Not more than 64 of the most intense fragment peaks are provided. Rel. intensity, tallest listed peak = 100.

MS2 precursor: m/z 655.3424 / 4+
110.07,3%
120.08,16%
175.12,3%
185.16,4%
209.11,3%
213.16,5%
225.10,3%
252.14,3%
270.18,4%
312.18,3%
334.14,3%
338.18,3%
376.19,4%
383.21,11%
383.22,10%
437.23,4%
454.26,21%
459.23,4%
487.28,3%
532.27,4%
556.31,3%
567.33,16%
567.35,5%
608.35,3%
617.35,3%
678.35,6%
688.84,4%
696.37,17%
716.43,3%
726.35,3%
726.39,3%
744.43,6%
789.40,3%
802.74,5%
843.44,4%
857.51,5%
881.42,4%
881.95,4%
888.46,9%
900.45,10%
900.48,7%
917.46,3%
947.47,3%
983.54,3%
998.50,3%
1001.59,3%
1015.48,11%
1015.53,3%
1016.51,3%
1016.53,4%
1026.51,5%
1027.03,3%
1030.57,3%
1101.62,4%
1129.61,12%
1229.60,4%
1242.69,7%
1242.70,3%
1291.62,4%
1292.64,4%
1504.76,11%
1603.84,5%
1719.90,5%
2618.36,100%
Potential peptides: {"LVGLHSHIGSQIFDVDGFELAAHR": "99%"}
Error: +0.1 ppm; Intensity explained: 78%; Cleavages seen: 18 of 23; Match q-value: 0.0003; Measured neutral mass: 2617.340 Da; Order not fixed by the main ion series: L1-V2, L4-H7, G9-S10
Marked peaks:
m/z 2618.36: parent+
m/z 454.26: y(4)+
m/z 696.37: y(6)+
m/z 567.33: y(5)+
m/z 120.08: F immonium
m/z 1129.61: b(11)+
m/z 383.21: y(3)+
m/z 1504.76: b(14)+
m/z 1015.48: y(9)+
m/z 888.46: b(17)++
m/z 1242.69: b(12)+
m/z 900.48: y(8)+
m/z 678.35: y(6)-H2O+
m/z 744.43: b(7)+
m/z 802.74: y(22)+++
m/z 1603.84: b(15)+
m/z 1026.51: b(19)++
m/z 213.16: b(2)+
m/z 857.51: b(8)+
m/z 843.44: y(7)+
m/z 185.16: a(2)+
m/z 437.23: y(4)-NH3+
m/z 881.42: y(16)++
m/z 1101.62: a(11)+
m/z 1229.60: y(11)+
m/z 270.18: b(3)+
m/z 376.19: int. IFD
m/z 688.84: y(12)++
m/z 175.12: y(1)+
m/z 312.18: y(2)+
m/z 334.14: int. GFE
m/z 983.54: b(10)-H2O+
m/z 338.18: int. LHS
m/z 556.31: b(11)-H2O++
m/z 998.50: y(9)-NH3+
m/z 716.43: a(7)+
m/z 110.07: H immonium
m/z 225.10: int. HS
m/z 726.39: b(7)-H2O+
m/z 1001.59: b(10)+

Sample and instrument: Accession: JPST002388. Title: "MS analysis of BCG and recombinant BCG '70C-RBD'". Experimental condition: organism: Mycobacterium bovis BCG; medium: Sauton medium; extract: SDS-PAGE gel band, in-gel trypsin digest. Proteins were digested with trypsin. The experiment used TripleTOF 5600 as its mass spectrometer.